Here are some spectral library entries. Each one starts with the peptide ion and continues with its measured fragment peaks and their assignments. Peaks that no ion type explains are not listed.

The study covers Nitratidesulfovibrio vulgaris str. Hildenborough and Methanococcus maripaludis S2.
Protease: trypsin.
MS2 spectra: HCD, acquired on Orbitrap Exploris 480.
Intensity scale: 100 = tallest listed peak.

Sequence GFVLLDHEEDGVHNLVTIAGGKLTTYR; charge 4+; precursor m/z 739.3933
(110.072 53) H immonium
(120.081 37) F immonium
(136.076 32) Y immonium
(177.103 60) a2
(186.124 57) int. GK
(205.098 73) b2
(304.167 100) b3
(417.253 33) b4
(483.774 34) y9^2
(540.278 60) y4
(548.648 71) y15^3
(600.678 54) y17^3
(653.365 83) y5
(663.606 38) y24^4
(663.852 53) y24^4 M+1
(688.374 62) y25^4
(688.619 65) y25^4 M+1
(735.139 33) precursor-NH3^4
(753.940 40) y14^2
(770.737 43) y21^3
(781.868 42) b14^2
(809.084 61) y22^3
(846.779 68) y23^3
(884.470 67) y24^3
(895.507 79) y8
(917.490 37) y25^3
(929.465 44) b17-H2O^2
(966.542 73) y9
(1180.677 47) y11
(1311.626 32) b12
Assignment confidence: 0.99

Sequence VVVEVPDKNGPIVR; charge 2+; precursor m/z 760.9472
(171.150 11) a2
(175.120 5) y1
(199.145 21) b2
(229.119 10) int. VE
(298.214 11) b3
(328.188 14) int. VVE
(399.263 7) a4
(427.257 41) b4
(498.283 18) y9^2
(526.326 5) b5
(541.348 3) y5
(547.822 13) y10^2
(612.341 5) y11^2
(655.391 4) y6
(661.878 20) y12^2
(711.414 5) y13^2
(752.430 2) precursor-NH3^2
(783.486 11) y7
(898.522 3) y8
(978.536 3) y9-NH3
(995.567 100) y9
(1094.634 13) y10
(1223.679 14) y11
(1322.750 11) y12
Assignment confidence: 0.99